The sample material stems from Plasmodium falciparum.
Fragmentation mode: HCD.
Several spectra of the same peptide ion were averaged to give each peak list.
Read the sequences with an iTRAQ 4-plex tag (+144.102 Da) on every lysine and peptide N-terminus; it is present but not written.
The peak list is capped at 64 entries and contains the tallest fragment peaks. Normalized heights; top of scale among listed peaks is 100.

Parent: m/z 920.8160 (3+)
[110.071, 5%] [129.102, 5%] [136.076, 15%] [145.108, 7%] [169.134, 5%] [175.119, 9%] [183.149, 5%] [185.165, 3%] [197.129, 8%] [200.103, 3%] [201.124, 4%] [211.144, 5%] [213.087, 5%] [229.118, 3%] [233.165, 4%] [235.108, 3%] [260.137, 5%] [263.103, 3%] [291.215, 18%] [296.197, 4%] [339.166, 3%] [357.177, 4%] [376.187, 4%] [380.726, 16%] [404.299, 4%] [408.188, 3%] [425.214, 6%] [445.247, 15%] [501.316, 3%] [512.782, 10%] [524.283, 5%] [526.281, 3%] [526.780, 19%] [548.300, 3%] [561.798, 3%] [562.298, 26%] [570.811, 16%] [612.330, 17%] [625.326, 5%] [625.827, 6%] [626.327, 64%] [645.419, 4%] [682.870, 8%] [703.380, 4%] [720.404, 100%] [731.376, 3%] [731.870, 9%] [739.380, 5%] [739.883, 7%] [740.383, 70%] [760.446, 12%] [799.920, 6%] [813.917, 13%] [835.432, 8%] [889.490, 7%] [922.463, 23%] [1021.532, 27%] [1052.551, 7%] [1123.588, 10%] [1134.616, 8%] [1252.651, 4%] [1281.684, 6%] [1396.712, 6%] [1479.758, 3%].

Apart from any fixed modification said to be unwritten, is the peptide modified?
Negative.

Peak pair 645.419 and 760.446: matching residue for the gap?
The gap comes to 115.027. The residue that fits is aspartate (D), residue mass 115.027.

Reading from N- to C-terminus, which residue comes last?
Arginine (R).

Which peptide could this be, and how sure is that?
DLKDEYAQIDFIVSDPVVSYR
Reliability: 99%

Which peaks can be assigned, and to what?
175.119 (y1) | 425.214 (y3) | 524.283 (y4) | 720.404 (y6) | 835.432 (y7) | 922.463 (y8) | 1021.532 (y9) | 1134.616 (y10) | 1281.684 (y11) | 1396.712 (y12) | 260.137 (b1) | 645.419 (b3) | 760.446 (b4) | 380.726 (b4²⁺) | 889.490 (b5) | 445.247 (b5²⁺) | 1052.551 (b6) | 526.780 (b6²⁺) | 1123.588 (b7) | 562.298 (b7²⁺) | 626.327 (b8²⁺) | 682.870 (b9²⁺) | 1479.758 (b10) | 740.383 (b10²⁺) | 813.917 (b11²⁺) | 408.188 (y3-NH3) | 703.380 (y6-NH3) | 731.376 (b10-H2O²⁺) | 731.870 (b10-NH3²⁺) | 169.134 (internal PV-CO) | 197.129 (internal PV) | 200.103 (internal AQ) | 201.124 (internal ID-CO) | 213.087 (internal DP) | 229.118 (internal ID) | 235.108 (internal YA) | 263.103 (internal DF) | 296.197 (internal PVV) | 357.177 (internal QID) | 376.187 (internal IDF) | 501.316 (internal LKD) | 136.076 (Imm-Y) | 145.108 (cleaved tag)